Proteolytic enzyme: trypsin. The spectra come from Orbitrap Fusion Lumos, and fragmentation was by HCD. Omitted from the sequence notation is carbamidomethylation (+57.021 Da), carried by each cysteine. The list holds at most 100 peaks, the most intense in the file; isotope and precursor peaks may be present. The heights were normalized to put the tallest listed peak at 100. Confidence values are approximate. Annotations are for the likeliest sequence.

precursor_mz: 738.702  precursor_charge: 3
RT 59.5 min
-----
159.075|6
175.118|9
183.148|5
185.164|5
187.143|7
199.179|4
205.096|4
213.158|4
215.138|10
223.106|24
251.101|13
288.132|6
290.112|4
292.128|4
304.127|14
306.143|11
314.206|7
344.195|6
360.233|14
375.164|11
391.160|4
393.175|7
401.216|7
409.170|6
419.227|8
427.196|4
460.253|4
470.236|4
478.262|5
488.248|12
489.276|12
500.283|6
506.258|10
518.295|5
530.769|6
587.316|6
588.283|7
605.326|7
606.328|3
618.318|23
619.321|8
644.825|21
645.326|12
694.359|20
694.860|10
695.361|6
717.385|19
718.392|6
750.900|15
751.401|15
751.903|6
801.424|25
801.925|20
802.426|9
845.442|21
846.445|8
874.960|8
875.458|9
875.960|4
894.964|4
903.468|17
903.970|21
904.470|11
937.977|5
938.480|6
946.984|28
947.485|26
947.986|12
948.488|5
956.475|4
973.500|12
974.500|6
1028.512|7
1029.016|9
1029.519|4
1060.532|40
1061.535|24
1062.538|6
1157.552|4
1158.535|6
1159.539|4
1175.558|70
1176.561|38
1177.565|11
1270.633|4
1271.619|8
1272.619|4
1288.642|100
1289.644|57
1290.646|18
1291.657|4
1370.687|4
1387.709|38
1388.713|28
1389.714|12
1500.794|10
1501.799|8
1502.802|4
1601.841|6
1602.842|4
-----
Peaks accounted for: 175.118 = y1 +R, 360.233 = y3 +GK, 489.276 = y4 +E, 618.318 = y5 +E, 717.385 = y6 +V, 845.442 = y7 +Q, 973.500 = y8 +Q, 1060.532 = y9 +S, 530.769 = y9²⁺, 1175.558 = y10 +D, 588.283 = y10²⁺, 1288.642 = y11 +L, 644.825 = y11²⁺, 1387.709 = y12 +V, 694.359 = y12²⁺, 1500.794 = y13 +L, 750.900 = y13²⁺, 1601.841 = y14 +T, 801.424 = y14²⁺, 874.960 = y15²⁺ +F, 903.468 = y16²⁺ +G, 946.984 = y17²⁺ +S, 1028.512 = y18²⁺ +Y, 159.075 = b2 +AS, 409.170 = b4 +YS, 956.475 = y8-NH3, 1157.552 = y10-H2O, 1158.535 = y10-NH3, 1270.633 = y11-H2O, 1271.619 = y11-NH3, 1370.687 = y12-NH3, 894.964 = y16-NH3²⁺, 937.977 = y17-H2O²⁺, 304.127 = b3-H2O, 391.160 = b4-H2O, 185.164 = internal-LV-CO, 187.143 = internal-TL-CO, 205.096 = internal-GF, 213.158 = internal-LV, 215.138 = internal-TL, 223.106 = internal-SY-CO, 251.101 = internal-SY, 288.132 = internal-GFT-H2O, 292.128 = internal-SGF, 306.143 = internal-GFT, 314.206 = internal-TLV, 393.175 = internal-SGFT, 419.227 = internal-GFTL, 619.321 = y5+i, 645.326 = y11²⁺+i, 694.860 = y12²⁺+i, 695.361 = y12²⁺+2i, 718.392 = y6+i, 751.401 = y13²⁺+i, 751.903 = y13²⁺+2i, 801.925 = y14²⁺+i, 802.426 = y14²⁺+2i, 846.445 = y7+i, 875.458 = y15²⁺+i, 875.960 = y15²⁺+2i, 903.970 = y16²⁺+i, 904.470 = y16²⁺+2i, 938.480 = y17-H2O²⁺+i, 947.485 = y17²⁺+i, 947.986 = y17²⁺+2i, 948.488 = y17²⁺+3i, 974.500 = y8+i, 1029.016 = y18²⁺+i, 1029.519 = y18²⁺+2i, 1061.535 = y9+i, 1062.538 = y9+2i, 1159.539 = y10-NH3+i, 1176.561 = y10+i, 1177.565 = y10+2i, 1272.619 = y11-NH3+i, 1289.644 = y11+i, 1290.646 = y11+2i, 1291.657 = y11+3i, 1388.713 = y12+i, 1389.714 = y12+2i, 1501.799 = y13+i, 1502.802 = y13+2i, 1602.842 = y14+i
Best hit: ASYSGFTLVLDSQQVEEGKR [0.99]
Formula: C96H152N26O34
Backbone bonds with an ion: 17 of 19
Neutral mass: 2213.084 Da
Order not shown by the fragments: A1-S2, G18-K19